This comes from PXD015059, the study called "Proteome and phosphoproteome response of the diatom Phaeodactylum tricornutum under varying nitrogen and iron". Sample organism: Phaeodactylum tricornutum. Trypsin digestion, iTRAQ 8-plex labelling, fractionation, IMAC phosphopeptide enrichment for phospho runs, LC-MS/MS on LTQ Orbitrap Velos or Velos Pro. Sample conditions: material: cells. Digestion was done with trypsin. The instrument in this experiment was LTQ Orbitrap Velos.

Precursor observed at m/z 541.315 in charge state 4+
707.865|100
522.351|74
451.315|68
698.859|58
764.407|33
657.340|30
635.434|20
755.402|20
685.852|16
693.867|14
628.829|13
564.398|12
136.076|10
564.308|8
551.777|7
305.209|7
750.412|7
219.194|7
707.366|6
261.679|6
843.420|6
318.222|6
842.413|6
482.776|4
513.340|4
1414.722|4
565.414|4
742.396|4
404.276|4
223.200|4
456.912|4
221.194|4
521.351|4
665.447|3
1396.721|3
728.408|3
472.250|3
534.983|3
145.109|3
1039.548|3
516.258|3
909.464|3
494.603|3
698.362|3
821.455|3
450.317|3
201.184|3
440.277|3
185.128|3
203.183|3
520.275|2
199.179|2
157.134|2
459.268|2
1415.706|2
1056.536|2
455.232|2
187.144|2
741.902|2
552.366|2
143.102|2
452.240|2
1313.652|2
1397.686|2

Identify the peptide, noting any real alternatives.
[iTRAQ8plex]-ERVQFYEGTIIAK[iTRAQ8plex]
Posterior probability: 0.99

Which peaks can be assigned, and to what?
y1 at 451.315, y2 at 522.351, y2(2+) at 261.679, y3 at 635.434, y3(2+) at 318.222, b5(2+) at 482.776, b6(2+) at 564.308, b7(2+) at 628.829, b8(2+) at 657.340, b9 at 1414.722, b9(2+) at 707.865, b10(2+) at 764.407, y10-H2O(2+) at 728.408, b9-H2O at 1396.721, b9-NH3 at 1397.686, b9-H2O(2+) at 698.859, b10-H2O(2+) at 755.402, int. IA-CO at 157.134, int. IA at 185.128, imm. Y at 136.076, cleaved tag at 305.209